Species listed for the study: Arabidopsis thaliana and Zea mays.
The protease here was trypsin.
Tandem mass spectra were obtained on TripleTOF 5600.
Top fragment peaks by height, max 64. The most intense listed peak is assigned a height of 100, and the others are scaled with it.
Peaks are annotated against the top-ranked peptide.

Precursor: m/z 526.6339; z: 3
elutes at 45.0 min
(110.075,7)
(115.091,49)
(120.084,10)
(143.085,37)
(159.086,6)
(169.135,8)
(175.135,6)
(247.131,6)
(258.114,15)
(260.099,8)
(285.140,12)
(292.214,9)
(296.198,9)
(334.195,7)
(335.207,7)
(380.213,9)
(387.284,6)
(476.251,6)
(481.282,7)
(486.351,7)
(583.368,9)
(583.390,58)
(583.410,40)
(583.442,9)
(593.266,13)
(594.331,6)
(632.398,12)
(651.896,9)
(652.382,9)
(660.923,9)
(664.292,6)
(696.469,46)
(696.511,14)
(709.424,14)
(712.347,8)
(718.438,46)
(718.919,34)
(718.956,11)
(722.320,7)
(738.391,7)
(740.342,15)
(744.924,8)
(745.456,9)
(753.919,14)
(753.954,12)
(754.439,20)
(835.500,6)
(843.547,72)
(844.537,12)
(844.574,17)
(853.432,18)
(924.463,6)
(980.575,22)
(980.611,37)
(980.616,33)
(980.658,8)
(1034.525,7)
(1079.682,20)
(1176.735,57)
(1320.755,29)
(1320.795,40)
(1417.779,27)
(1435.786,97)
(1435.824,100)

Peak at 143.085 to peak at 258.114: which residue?
The gap amounts to 115.029; the matching residue is aspartate (D) at residue mass 115.027.

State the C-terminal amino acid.
Arginine (R)

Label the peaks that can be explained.
387.284 is y3 +VLR, 486.351 is y4 +V, 583.390 is y5 +P, 292.214 is y5++, 696.469 is y6 +L, 843.547 is y7 +F, 980.611 is y8 +H, 1079.682 is y9 +V, 1176.735 is y10 +P, 632.398 is y11++ +S, 1320.795 is y12 +G, 660.923 is y12++, 1435.824 is y13 +D, 718.438 is y13++, 753.919 is y14++ +A, 143.085 is b2 +AA, 258.114 is b3 +D, 651.896 is y12-H2O++, 652.382 is y12-NH3++, 1417.779 is y13-H2O, 709.424 is y13-H2O++, 744.924 is y14-H2O++, 115.091 is a2, 285.140 is internal HF, 296.198 is internal PVV, 334.195 is internal PVH, 110.075 is H immonium, 120.084 is F immonium, 844.537 is y7 iso1

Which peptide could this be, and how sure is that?
AADGSPVHFLPVVLR
Certainty: almost certain, 99%
Alternatives: nothing close